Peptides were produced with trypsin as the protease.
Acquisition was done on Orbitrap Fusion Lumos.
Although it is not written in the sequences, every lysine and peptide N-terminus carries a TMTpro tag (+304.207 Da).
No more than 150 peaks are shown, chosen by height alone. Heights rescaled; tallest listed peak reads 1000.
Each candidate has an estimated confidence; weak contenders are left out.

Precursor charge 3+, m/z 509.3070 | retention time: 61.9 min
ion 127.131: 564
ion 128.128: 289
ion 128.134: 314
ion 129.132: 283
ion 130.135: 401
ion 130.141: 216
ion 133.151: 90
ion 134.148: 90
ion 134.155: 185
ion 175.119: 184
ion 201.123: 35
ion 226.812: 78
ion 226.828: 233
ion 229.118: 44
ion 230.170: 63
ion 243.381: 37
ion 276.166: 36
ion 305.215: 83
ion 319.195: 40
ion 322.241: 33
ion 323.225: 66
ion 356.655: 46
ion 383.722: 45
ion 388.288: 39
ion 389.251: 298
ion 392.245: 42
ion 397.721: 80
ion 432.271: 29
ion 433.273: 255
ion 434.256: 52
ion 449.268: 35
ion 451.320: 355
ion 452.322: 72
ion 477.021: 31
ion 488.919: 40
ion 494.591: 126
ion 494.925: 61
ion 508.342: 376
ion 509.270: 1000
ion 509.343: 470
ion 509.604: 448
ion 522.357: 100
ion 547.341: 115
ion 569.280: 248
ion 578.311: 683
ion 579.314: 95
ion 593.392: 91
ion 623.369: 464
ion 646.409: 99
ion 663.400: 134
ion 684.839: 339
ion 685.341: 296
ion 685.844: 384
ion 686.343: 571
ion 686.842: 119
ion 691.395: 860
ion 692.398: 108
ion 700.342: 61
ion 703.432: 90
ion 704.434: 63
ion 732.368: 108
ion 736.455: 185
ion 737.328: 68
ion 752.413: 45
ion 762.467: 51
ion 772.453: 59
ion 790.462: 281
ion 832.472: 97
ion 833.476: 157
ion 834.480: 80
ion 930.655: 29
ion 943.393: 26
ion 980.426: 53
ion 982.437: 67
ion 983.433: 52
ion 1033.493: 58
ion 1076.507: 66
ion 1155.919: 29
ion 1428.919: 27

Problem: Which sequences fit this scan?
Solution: SGELVLDGK
Chance of being right: 99%

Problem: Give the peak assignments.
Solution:
y1 +K 451.320
y3 +DG 623.369
y4 +L 736.455
b1 +S 392.245
b2 +G 449.268
b3 +E 578.311
b4 +L 691.395
b5 +V 790.462
b5-H2O 772.453
a4 663.400
a5 762.467
whole tag 305.215
reporter ion 127.131
reporter ion 128.128
reporter ion 128.134
reporter ion 129.132
reporter ion 130.135
reporter ion 130.141
reporter ion 133.151
reporter ion 134.148
reporter ion 134.155
y1+i 452.322
b3+i 579.314
b4+i 692.398

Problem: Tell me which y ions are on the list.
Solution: y1, y3 and y4.

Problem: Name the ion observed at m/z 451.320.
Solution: The annotation at m/z 451.320 is y1, which stands for the last residue (K), charge 1+.

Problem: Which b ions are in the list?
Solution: b1, b2, b3, b4 and b5.

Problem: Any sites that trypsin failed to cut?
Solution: No missed cleavages.